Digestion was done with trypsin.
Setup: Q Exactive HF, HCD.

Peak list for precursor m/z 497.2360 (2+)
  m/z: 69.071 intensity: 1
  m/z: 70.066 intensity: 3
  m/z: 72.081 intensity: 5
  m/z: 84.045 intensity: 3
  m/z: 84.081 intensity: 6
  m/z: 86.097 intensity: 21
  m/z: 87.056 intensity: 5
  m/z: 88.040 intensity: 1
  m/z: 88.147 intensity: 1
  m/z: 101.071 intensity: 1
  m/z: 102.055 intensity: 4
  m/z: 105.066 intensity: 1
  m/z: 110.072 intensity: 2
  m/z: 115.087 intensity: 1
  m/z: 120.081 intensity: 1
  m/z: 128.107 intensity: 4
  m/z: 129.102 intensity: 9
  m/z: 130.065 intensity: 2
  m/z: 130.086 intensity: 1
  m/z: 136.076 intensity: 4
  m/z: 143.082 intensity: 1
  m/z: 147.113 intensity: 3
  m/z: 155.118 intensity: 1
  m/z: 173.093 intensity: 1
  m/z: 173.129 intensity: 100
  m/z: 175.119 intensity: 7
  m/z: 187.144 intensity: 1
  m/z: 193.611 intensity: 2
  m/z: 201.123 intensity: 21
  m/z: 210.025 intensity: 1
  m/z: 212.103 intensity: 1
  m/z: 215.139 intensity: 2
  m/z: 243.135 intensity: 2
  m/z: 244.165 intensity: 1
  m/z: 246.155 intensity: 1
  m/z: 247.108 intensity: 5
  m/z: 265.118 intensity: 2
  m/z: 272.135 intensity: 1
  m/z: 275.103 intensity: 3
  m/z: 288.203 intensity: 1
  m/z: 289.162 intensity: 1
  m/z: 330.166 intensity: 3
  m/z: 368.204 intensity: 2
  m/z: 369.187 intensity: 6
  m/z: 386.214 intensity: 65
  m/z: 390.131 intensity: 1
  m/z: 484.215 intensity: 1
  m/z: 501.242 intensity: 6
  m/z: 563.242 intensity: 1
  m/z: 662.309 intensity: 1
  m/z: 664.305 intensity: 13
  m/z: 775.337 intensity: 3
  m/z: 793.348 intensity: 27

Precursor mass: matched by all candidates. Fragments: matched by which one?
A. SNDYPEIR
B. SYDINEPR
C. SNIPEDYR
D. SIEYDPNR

Answer: D

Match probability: 99%
Peak assignments: [(173.129, "a2"), (386.214, "y3"), (793.348, "y6"), (201.123, "b2"), (86.097, "imm(L/I)"), (664.305, "y5"), (175.119, "y1"), (369.187, "y3-NH3"), (501.242, "y4"), (87.056, "imm(N)"), (136.076, "imm(Y)"), (102.055, "imm(E)"), (330.166, "b3"), (70.066, "imm(P)"), (775.337, "y6-H2O"), (84.045, "imm(E-H2O)"), (215.139, "int IE-CO"), (368.204, "y3-H2O"), (243.135, "int IE"), (212.103, "int PN"), (484.215, "y4-NH3"), (289.162, "y2"), (88.040, "imm(D)"), (272.135, "y2-NH3")]